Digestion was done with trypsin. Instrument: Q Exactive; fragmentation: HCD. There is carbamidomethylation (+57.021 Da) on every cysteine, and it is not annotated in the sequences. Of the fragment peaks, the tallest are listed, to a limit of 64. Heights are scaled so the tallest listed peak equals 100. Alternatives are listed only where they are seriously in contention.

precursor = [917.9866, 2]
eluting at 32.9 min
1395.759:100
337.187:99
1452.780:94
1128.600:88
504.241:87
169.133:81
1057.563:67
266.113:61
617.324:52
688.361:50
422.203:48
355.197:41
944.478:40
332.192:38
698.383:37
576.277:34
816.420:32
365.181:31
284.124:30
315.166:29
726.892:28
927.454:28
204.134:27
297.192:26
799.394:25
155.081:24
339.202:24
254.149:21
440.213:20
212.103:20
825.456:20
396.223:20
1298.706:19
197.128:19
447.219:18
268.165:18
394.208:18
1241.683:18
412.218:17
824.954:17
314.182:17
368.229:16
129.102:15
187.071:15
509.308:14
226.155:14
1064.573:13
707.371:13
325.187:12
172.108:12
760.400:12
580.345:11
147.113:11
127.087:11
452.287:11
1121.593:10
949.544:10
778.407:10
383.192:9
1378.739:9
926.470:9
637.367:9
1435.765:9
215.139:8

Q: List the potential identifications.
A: EGPVGPGLALQQALGDQGK - very high

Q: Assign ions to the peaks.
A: {"127.087": "int GP-28", "129.102": "y1-18", "147.113": "y1", "155.081": "int GP", "169.133": "int PV-28", "187.071": "b2", "197.128": "int PV", "204.134": "y2", "212.103": "int GPG", "254.149": "int GPV", "266.113": "b3-18", "268.165": "int PGL", "284.124": "b3", "314.182": "y3-18", "315.166": "y3-17", "325.187": "int GPGL", "332.192": "y3", "339.202": "int PGLA", "355.197": "a4", "365.181": "b4-18", "383.192": "b4", "412.218": "a5", "422.203": "b5-18", "440.213": "b5", "447.219": "y4", "452.287": "int PGLAL", "504.241": "y5", "576.277": "b7-18", "580.345": "int PGLALQ", "617.324": "y6", "688.361": "y7", "698.383": "y14(2+)", "707.371": "b8", "726.892": "y15(2+)", "760.400": "b9-18", "778.407": "b9", "799.394": "y8-17", "816.420": "y8", "824.954": "y17(2+)", "825.456": "y17(2+) isotope", "926.470": "y9-18", "927.454": "y9-17", "944.478": "y9", "1057.563": "y10", "1128.600": "y11", "1241.683": "y12", "1298.706": "y13", "1378.739": "y14-17", "1395.759": "y14", "1435.765": "y15-17", "1452.780": "y15"}

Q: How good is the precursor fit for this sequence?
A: Since the calculated m/z is 917.9865, the error works out to +0.1 ppm.

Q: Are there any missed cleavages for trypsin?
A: Missed cleavages: none.